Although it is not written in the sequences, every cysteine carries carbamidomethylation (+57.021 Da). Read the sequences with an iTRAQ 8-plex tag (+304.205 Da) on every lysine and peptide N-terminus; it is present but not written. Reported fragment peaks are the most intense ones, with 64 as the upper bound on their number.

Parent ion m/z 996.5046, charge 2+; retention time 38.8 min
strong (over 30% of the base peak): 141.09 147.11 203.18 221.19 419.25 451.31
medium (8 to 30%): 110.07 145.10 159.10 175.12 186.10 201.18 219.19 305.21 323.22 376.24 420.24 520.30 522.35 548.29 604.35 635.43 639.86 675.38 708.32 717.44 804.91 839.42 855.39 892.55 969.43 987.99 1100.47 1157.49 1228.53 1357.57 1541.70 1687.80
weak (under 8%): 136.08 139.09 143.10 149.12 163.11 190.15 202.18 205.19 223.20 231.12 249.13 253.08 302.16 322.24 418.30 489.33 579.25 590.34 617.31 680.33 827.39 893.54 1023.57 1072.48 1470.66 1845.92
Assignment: NECFNMGAELAK
Confidence: confident, 99%
Alternatives: -
Mods: only the fixed ones
Elemental formula: C71[13C]14H138N22[15N]2O26S2
Intensity explained: 33%
Cleavages seen: 11 of 11
Stretches of unproven order: none
Matched peaks:
419.25,b1
451.31,y1
520.30,a2
522.35,y2
548.29,b2
635.43,y3
680.33,a3
708.32,b3
827.39,a4
855.39,b4
892.55,y6
969.43,b5
987.99,precursor-NH3^2
1023.57,y7
1072.48,a6
1100.47,b6
1157.49,b7
1228.53,b8
1357.57,b9
1470.66,b10
1541.70,b11

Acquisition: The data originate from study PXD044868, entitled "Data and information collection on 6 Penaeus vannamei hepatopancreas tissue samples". Taxonomy: Penaeus vannamei. Sample details: material: hepatopancreas; treatment: white spot syndrome virus infection; time: 12 h post infection. The proteins were cleaved with trypsin. Spectra from Q Exactive HF.